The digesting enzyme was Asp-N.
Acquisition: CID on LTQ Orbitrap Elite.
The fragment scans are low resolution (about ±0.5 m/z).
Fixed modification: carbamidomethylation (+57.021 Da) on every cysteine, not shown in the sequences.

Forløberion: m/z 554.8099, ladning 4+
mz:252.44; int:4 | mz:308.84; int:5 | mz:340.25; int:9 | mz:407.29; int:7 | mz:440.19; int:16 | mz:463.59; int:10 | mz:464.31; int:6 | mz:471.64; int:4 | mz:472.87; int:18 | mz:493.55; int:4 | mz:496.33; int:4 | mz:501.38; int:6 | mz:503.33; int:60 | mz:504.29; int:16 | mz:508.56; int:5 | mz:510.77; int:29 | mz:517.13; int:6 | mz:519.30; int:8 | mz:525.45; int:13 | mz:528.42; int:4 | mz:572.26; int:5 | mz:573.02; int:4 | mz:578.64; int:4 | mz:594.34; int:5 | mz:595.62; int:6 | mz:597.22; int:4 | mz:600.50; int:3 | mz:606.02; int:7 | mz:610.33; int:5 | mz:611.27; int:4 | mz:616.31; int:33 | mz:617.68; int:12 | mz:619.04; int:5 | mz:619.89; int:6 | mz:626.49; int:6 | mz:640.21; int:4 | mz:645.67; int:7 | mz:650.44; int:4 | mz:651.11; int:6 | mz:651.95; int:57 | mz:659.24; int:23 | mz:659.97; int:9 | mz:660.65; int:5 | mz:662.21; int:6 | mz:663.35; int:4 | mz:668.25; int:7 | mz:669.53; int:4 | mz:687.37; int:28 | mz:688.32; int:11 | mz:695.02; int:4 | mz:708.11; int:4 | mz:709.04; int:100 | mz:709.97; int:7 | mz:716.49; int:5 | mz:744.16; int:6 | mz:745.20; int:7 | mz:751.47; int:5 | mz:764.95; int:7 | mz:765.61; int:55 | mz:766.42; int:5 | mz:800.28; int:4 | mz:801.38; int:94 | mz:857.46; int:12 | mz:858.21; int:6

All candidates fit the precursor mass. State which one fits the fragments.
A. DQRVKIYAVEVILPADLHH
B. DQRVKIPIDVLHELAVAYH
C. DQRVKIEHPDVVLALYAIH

Answer: C

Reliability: almost certain
Marked peaks: 709.04 (b12(2+)); 801.38 (b14(2+)); 503.33 (y4); 765.61 (b13(2+)); 616.31 (y5); 510.77 (b13(3+)); 687.37 (y6); 659.24 (b11(2+)); 440.19 (b11(3+)); 504.29 (y4 iso1); 857.46 (b15(2+)); 688.32 (y6 iso1); 340.25 (y3)